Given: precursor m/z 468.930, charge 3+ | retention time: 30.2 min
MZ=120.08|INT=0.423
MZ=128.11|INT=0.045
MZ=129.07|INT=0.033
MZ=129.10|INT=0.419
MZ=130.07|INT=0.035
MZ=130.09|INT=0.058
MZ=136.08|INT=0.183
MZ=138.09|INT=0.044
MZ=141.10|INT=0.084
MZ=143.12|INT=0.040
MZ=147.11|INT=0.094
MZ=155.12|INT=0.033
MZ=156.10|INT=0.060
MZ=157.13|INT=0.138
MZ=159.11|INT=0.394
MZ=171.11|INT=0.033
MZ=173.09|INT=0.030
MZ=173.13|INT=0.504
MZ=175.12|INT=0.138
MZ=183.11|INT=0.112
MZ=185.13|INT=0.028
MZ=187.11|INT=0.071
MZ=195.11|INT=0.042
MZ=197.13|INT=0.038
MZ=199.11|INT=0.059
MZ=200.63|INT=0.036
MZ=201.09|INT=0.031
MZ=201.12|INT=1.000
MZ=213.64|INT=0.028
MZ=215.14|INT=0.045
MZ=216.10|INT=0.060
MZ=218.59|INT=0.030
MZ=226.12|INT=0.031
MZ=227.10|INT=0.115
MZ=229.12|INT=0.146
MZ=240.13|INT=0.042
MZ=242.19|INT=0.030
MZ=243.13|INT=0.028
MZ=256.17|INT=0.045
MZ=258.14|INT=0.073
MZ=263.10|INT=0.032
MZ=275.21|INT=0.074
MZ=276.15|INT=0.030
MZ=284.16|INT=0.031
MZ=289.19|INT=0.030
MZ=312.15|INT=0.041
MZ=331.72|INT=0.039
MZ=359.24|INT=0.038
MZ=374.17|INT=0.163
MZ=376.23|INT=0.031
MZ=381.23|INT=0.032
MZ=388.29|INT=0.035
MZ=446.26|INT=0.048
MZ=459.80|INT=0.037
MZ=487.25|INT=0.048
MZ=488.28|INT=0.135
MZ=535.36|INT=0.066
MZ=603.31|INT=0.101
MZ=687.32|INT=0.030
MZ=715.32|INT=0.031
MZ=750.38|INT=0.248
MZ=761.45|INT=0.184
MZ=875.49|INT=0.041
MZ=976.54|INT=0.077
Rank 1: DLTVTNPEFIKK
Assignment confidence: near certain
Formula: C64H105N15O20 | Calculated mass: 1403.7660 Da | Matched intensity: 45% | Observed mass: 1403.768 Da | Cleavage: one end was not made by the enzyme | Order not fixed by the main ion series: D1-L2, T3-V4, P7-E8
Ion assignments:
immonium F	120.08
y1-H2O	129.10
y1-NH3	130.09
y1	147.11
a2	201.12
b2	229.12
y2	275.21
b3-H2O	312.15
internal-PEF	374.17
y6^2	381.23
y3	388.29
internal-PEFI	487.25
y4	535.36
y6	761.45
y7	875.49
y8	976.54

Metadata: Sample details: organism: Alternaria alternata; material: resting conidia. The sample was digested using trypsin. Data acquired on Q Exactive.